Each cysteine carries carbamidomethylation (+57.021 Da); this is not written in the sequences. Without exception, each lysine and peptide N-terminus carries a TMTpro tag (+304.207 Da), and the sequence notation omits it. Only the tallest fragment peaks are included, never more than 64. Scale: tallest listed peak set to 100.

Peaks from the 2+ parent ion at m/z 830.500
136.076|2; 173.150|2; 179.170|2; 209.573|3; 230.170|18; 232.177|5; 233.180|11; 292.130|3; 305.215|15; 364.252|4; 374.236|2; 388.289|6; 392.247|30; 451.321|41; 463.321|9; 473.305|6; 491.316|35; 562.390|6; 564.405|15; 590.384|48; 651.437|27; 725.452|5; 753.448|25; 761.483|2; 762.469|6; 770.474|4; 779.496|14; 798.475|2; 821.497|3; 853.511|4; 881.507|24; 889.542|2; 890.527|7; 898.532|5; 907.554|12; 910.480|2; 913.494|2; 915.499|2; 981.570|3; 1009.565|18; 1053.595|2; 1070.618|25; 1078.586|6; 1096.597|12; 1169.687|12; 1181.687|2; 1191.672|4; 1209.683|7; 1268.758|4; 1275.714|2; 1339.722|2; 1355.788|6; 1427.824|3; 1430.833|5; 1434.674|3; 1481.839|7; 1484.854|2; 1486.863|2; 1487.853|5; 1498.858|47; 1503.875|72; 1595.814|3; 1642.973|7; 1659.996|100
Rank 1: SVVYQQSLK
P(correct): 99%
Formula: C63[13C]14H128N14[15N]4O21
Explained intensity: 70%
Bond coverage: 8 of 8
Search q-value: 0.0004
Protein match: Ubiquitin carboxyl-terminal hydrolase (USP10, A0A9F5IQL6)
Residues: 597-605
What each peak is: 136.076: immonium Y; 292.130: internal YQ; 305.215: cleaved tag; 364.252: a1; 392.247: b1; 451.321: y1; 463.321: a2; 473.305: b2-H2O; 491.316: b2; 562.390: a3; 564.405: y2; 590.384: b3; 651.437: y3; 725.452: a4; 753.448: b4; 761.483: y4-H2O; 762.469: y4-NH3; 779.496: y4; 821.497: p-H2O 2+; 853.511: a5; 881.507: b5; 889.542: y5-H2O; 890.527: y5-NH3; 907.554: y5; 981.570: a6; 1009.565: b6; 1053.595: y6-NH3; 1070.618: y6; 1078.586: b7-H2O; 1096.597: b7; 1169.687: y7; 1181.687: a8; 1191.672: b8-H2O; 1209.683: b8; 1268.758: y8; 1659.996: p

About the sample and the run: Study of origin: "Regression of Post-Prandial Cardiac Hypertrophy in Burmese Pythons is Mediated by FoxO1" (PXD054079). Source species: Python bivittatus. The sample: material: heart ventricle tissue; mixed: pooled feeding timepoints (TMT multiplex). For digestion, trypsin was used. Recorded on Q Exactive HF-X. Where isotope peaks gave a fragment's charge, it was converted to its singly charged m/z.